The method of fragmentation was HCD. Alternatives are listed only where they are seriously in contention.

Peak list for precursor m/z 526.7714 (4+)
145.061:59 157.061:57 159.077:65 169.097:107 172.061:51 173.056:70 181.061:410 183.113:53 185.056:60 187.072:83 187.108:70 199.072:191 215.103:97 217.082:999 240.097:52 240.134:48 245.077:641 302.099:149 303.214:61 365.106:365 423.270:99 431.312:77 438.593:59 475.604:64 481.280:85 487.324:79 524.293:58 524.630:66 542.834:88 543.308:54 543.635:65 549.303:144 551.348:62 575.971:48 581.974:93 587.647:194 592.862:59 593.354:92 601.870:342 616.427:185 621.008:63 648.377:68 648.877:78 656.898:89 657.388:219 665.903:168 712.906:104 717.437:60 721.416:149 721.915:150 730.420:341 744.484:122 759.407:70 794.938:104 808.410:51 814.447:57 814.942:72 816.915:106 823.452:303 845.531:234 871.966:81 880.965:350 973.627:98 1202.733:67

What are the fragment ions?
145.061 (internal DG-CO) | 159.077 (internal GE-CO) | 173.056 (internal DG) | 187.072 (internal GE) | 187.108 (internal VD-CO) | 215.103 (internal VD) | 217.082 (a2) | 245.077 (b2) | 302.099 (internal DGE) | 303.214 (y2) | 423.270 (y7²⁺) | 431.312 (y3) | 542.834 (y9-NH3²⁺) | 549.303 (y14³⁺) | 551.348 (y9²⁺) | 587.647 (y15³⁺) | 592.862 (y10-H2O²⁺) | 593.354 (y10-NH3²⁺) | 601.870 (y10²⁺) | 616.427 (y5) | 656.898 (y11-H2O²⁺) | 657.388 (y11-NH3²⁺) | 665.903 (y11²⁺) | 721.416 (y12-H2O²⁺) | 721.915 (y12-NH3²⁺) | 730.420 (y12²⁺) | 744.484 (y6) | 794.938 (y13²⁺) | 814.447 (y14-H2O²⁺) | 814.942 (y14-NH3²⁺) | 823.452 (y14²⁺) | 845.531 (y7) | 871.966 (y15-H2O²⁺) | 880.965 (y15²⁺) | 973.627 (y8) | 1202.733 (y10)

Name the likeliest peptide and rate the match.
DEVDGEEQTQKTQGKKRK (99%)

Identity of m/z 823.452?
mz=823.452; ion=y14²⁺; description=the last 14 residues (GEEQTQKTQGKKRK), charge 2+

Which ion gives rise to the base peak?
The ion a2 gives the peak at m/z 217.082; it corresponds to the first 2 residues (DE), charge 1+, minus CO.